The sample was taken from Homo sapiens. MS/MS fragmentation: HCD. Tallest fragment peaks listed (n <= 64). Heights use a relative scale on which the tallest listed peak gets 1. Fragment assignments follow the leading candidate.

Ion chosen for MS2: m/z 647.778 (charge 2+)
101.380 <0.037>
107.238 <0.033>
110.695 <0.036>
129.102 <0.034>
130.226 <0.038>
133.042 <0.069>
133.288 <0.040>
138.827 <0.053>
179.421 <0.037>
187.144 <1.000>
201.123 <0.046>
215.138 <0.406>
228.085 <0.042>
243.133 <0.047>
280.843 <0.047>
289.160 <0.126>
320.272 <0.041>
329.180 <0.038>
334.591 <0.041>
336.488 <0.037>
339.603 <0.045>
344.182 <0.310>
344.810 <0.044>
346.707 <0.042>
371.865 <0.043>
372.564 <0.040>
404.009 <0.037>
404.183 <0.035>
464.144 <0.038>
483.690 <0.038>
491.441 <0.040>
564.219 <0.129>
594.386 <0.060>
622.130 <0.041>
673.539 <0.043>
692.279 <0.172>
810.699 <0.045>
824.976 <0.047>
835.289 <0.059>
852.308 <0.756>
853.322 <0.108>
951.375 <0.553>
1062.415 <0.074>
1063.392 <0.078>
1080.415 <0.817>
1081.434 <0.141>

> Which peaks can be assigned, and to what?
289.16 y2
404.18 y3
564.22 y4
692.28 y5
852.31 y6
951.38 y7
1080.42 y8
215.14 b2
344.18 b3
835.29 y6-NH3
1062.42 y8-H2O
1063.39 y8-NH3
187.14 a2
243.13 LE internal
133.04 Imm-C(cam)

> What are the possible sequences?
TLEVC[+57.0215]QC[+57.0215]DNR
Est. probability: 99%

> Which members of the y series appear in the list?
y2, y3, y4, y5, y6, y7 and y8.

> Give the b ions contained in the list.
b2 and b3.